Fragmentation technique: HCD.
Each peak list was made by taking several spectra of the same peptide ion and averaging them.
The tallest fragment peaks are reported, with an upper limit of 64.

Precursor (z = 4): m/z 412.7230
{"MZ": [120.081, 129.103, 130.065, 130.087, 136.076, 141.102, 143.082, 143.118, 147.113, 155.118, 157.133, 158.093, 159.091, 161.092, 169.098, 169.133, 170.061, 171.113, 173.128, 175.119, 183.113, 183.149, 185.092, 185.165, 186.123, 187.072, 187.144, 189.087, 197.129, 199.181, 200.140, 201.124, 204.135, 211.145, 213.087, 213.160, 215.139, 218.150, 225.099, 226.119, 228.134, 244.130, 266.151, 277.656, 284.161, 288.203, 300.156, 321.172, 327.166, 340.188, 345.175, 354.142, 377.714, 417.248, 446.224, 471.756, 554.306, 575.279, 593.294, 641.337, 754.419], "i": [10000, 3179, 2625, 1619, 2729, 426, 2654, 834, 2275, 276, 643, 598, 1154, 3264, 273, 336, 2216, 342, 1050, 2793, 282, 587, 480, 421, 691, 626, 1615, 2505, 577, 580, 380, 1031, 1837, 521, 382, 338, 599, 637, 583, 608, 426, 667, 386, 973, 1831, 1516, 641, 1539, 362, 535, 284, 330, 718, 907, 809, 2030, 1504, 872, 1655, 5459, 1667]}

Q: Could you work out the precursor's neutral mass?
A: Neutral mass: 1646.863 Da; formula: (m/z − 1.00728) × 4.

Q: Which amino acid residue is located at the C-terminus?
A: Arginine, symbol R.

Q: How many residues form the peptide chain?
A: The peptide is 14 residues long.

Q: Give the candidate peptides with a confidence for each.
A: DKTTFISTISHELR
Posterior probability: 99%
Lower-ranked matches: none

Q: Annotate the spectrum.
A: y1 175.119; y2 288.203; y3 417.248; y4 554.306; y4++ 277.656; y5 641.337; y5++ 321.172; y6 754.419; y6++ 377.714; y8++ 471.756; b2 244.130; b3 345.175; b4 446.224; b5 593.294; y1-NH3 158.093; b2-H2O 226.119; b3-H2O 327.166; b5-H2O 575.279; int(ST-CO) 161.092; int(IS-CO) 173.128; int(IS-H2O) 183.113; int(TI-CO) 187.144; int(ST) 189.087; int(TI-H2O) 197.129; int(IS) 201.124; int(TI) 215.139; int(SH) 225.099; int(SHE) 354.142; imm. F 120.081

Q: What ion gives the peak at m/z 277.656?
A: Ion: y4++. m/z: 277.656. Corresponds to the last 4 residues (HELR), charge 2+.

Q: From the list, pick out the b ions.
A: b2, b3, b4 and b5.

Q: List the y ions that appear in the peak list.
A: y1, y2, y3, y4, y5, y6 and y8.